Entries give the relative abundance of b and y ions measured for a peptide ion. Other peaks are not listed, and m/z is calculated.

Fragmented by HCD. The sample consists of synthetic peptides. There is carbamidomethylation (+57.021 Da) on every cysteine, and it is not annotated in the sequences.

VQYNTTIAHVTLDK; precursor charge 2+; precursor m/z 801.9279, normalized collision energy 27
147.1128 100 y1
228.1343 889 b2
262.1397 140 y2
375.2238 80 y3
391.1976 160 b3
476.2715 300 y4
505.2405 60 b4
575.3399 120 y5
606.2882 50 b5
606.8328 60 y11++
688.3644 699 y12++
712.3988 230 y6
752.3937 250 y13++
783.4359 400 y7
820.4199 30 b7
891.4570 20 b8
896.5200 230 y8
997.5677 330 y9
1028.5160 140 b9
1098.6154 290 y10
1127.5844 100 b10
1212.6583 410 y11
1228.6321 60 b11
1341.7162 40 b12
1375.7216 999 y12

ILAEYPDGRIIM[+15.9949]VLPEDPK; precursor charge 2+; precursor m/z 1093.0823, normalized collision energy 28
244.1656 999 y2
427.2551 34 b4
585.2878 241 y5
692.3868 34 y12++
698.3719 69 y6
744.4000 34 b13++
802.3981 34 b7
879.9584 69 y15++
1600.8767 103 b14
1941.9990 103 b17

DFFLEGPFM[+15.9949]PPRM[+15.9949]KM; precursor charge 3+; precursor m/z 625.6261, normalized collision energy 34
150.0583 574 y1
263.1026 758 b2
278.1533 69 y2
388.2013 57 y6++
410.1711 413 b3
461.7190 92 y7++
523.2551 57 b4
535.2532 46 y8++
581.2898 34 y4
583.7796 264 y9++
612.2903 436 y10++
676.8116 126 y11++
678.3426 103 y5
733.3536 149 y12++
775.3953 999 y6
922.4307 115 y7
1069.4991 57 y8

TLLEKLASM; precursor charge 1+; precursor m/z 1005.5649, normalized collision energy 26
215.1390 50 b2
328.2231 90 b3
457.2657 250 b4
549.3065 190 y5
585.3607 230 b5
678.3491 100 y6
698.4447 849 b6
769.4818 999 b7
791.4332 80 y7
856.5139 450 b8

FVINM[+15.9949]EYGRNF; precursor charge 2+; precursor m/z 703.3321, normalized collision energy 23
166.0863 30 y1
247.1441 899 b2
280.1292 110 y2
360.2282 160 b3
436.2303 70 y3
466.7002 40 y7++
474.2711 70 b4
493.2518 330 y4
523.7216 220 y8++
563.7711 70 b9++
580.2637 779 y9++
620.7926 260 b10++
629.7979 130 y10++
656.3151 330 y5
750.3491 80 b6
785.3577 300 y6
913.4124 90 b7
932.3931 280 y7
970.4339 20 b8
1046.4360 999 y8
1126.5350 130 b9
1159.5200 729 y9
1258.5885 30 y10

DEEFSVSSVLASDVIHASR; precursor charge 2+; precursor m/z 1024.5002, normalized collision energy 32
175.1190 60 y1
245.0768 350 b2
262.1510 80 y2
333.1881 110 y3
374.1194 509 b3
470.2470 270 y4
521.1878 130 b4
583.3311 140 y5
584.3276 20 y11++
608.2198 130 b5
671.3597 30 y13++
682.3995 320 y6
707.2883 70 b6
764.4099 20 y15++
794.3203 30 b7
797.4265 160 y7
837.9441 20 y16++
884.4584 450 y8
902.4654 30 y17++
955.4955 679 y9
1068.5796 819 y10
1093.5048 20 b10
1167.6481 290 y11
1254.6801 440 y12
1341.7122 999 y13
1440.7805 240 y14
1527.8125 330 y15
1674.8810 50 y16

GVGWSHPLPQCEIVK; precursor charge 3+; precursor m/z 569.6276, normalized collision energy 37
147.1128 360 y1
157.0972 549 b2
214.1186 70 b3
246.1812 260 y2
359.2653 90 y3
437.2286 180 y7++
488.3079 70 y4
542.2970 40 y9++
610.8264 140 y10++
624.2889 30 b6
648.3385 200 y5
654.3425 30 y11++
721.3416 10 b7
747.3821 50 y12++
775.8928 240 y13++
776.3971 250 y6
834.4257 30 b8
873.4499 999 y7
986.5339 110 y8
1083.5867 929 y9
1220.6456 20 y10

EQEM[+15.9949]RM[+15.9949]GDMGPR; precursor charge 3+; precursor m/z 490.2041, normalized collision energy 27
175.1190 20 y1
230.6205 20 y4++
258.1085 50 b2
272.1717 60 y2
329.1932 320 y3
447.6758 20 b7++
460.2337 330 y4
468.2129 270 y8++
541.7307 619 y9++
575.2606 140 y5
606.2520 999 y10++
632.2820 140 y6
670.2812 70 y11++
779.3174 30 y7

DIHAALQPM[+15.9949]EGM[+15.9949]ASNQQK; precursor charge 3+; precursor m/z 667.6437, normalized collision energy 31
147.1128 210 y1
229.1183 40 b2
275.1714 90 y2
311.1714 40 b6++
366.1772 430 b3
375.2007 180 b7++
403.2299 40 y3
411.6924 40 y7++
423.7271 150 b8++
437.2143 440 b4
497.2448 30 b9++
508.2514 879 b5
517.2729 100 y4
590.2768 60 b11++
604.3049 320 y5
621.3355 729 b6
626.7684 999 y11++
675.3420 390 y6
749.3940 989 b7
822.3774 140 y7
879.3989 350 y8
993.4822 40 b9
1008.4415 330 y9
1155.4769 40 y10
1179.5463 30 b11
1252.5297 80 y11

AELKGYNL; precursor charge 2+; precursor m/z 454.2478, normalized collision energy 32
132.1019 589 y1
201.0870 999 b2
246.1448 170 y2
314.1711 130 b3
409.2082 20 y3
442.2660 50 b4
466.2296 20 y4
499.2875 160 b5
594.3246 440 y5
662.3508 270 b6
707.4086 609 y6
776.3937 220 b7
836.4512 70 y7

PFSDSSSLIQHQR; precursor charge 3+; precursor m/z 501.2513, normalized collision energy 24
175.1190 27 y1
245.1284 162 b2
303.1775 81 y2
341.1932 54 y5++
440.2365 162 y3
441.2512 54 y7++
447.1874 54 b4
528.2833 135 y9++
568.2950 297 y4
585.7968 81 y10++
629.3127 999 y11++
681.3791 135 y5
702.8469 540 y12++
708.2835 54 b7
821.3676 81 b8

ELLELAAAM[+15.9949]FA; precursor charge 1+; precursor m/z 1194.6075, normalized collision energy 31
243.1339 999 b2
356.2180 969 b3
384.1588 370 y3
485.2606 629 b4
598.3447 220 b5
669.3818 500 b6
740.4189 480 b7
811.4560 310 b8

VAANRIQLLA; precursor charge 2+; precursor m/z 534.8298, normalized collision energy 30
171.1128 300 b2
203.1390 330 y2
242.1499 100 b3
313.1927 20 b6++
316.2231 40 y3
377.2219 529 b7++
433.7640 380 b8++
444.2816 10 y4
490.3060 20 b9++
512.2939 100 b5
625.3780 160 b6
713.4669 30 y6
753.4366 539 b7
827.5098 90 y7
866.5207 999 b8
898.5469 400 y8
969.5840 150 y9
979.6047 40 b9

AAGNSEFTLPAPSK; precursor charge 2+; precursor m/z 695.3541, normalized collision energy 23
143.0815 100 b2
147.1128 60 y1
314.1459 120 b4
331.1976 529 y3
401.1779 130 b5
402.2347 100 y4
499.2875 999 y5
530.2205 110 b6
612.3715 250 y6
624.3170 270 y12++
659.8355 70 y13++
713.4192 330 y7
778.3366 70 b8
860.4876 519 y8
891.4207 230 b9
989.5302 260 y9
1059.5105 180 b11
1076.5623 310 y10
1190.6052 80 y11
1247.6266 150 y12